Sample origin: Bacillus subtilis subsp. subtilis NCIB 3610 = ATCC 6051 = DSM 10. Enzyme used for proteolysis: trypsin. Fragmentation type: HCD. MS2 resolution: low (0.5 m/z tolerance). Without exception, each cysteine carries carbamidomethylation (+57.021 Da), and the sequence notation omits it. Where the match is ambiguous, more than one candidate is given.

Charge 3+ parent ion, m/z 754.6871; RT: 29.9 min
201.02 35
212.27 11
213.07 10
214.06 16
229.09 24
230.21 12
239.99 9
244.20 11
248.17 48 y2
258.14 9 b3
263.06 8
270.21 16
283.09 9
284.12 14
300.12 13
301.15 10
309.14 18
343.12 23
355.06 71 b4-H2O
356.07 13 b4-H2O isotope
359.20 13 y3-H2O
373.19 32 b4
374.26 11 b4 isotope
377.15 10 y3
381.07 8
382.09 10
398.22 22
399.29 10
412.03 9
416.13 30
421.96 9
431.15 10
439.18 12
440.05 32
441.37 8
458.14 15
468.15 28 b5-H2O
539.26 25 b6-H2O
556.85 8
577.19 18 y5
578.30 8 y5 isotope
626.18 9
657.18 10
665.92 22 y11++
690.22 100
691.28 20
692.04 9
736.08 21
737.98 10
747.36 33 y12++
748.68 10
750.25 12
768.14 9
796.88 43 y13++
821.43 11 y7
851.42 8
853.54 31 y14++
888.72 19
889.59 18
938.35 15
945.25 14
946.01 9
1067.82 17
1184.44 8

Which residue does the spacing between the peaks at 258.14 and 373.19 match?
The gap equals 115.05 and corresponds to aspartate (D), which has a residue mass of 115.03.

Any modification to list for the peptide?
No, nothing to report.

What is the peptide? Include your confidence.
#1 EGADIAIVYKDEHEDAEETK	near certain, 99%

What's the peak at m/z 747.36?
For m/z 747.36, the assignment is y12++: the last 12 residues (YKDEHEDAEETK), charge 2+.

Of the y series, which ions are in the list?
y2, y3, y5, y7, y11, y12, y13 and y14.

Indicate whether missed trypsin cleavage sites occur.
1 left uncut: after K10.

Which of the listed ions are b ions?
b3 and b4.